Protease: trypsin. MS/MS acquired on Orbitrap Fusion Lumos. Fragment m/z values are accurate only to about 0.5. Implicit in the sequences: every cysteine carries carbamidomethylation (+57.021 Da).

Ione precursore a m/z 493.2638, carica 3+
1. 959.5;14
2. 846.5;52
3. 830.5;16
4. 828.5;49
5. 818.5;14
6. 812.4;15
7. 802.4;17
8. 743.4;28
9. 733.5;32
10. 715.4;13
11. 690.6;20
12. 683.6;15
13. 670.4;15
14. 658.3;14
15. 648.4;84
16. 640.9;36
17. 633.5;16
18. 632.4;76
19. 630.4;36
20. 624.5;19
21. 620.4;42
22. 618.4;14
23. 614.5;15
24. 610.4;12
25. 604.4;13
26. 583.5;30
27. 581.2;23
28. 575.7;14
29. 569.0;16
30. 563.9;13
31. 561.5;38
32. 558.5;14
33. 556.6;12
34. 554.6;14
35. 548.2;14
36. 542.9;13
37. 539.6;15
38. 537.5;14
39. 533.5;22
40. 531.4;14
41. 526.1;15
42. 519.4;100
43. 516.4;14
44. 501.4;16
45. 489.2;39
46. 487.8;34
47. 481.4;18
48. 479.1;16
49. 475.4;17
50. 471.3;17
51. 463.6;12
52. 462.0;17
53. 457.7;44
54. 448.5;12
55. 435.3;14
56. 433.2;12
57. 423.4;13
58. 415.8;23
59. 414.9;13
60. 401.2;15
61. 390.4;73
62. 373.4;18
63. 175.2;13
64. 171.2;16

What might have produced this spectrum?
- TRFGVSPTLEGSAR, probability 99%

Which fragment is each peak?
175.2 (y(1)), 390.4 (y(4)), 519.4 (y(5)), 632.4 (y(6)), 733.5 (y(7)), 830.5 (y(8)), 415.8 (y(8) 2+), 537.5 (y(11) 2+), 561.5 (b(5)), 648.4 (b(6)), 373.4 (b(7) 2+), 846.5 (b(8)), 959.5 (b(9)), 630.4 (b(6)-H2O), 828.5 (b(8)-H2O), 414.9 (b(8)-H2O 2+), 620.4 (a(6)), 633.5 (y(6) M+1)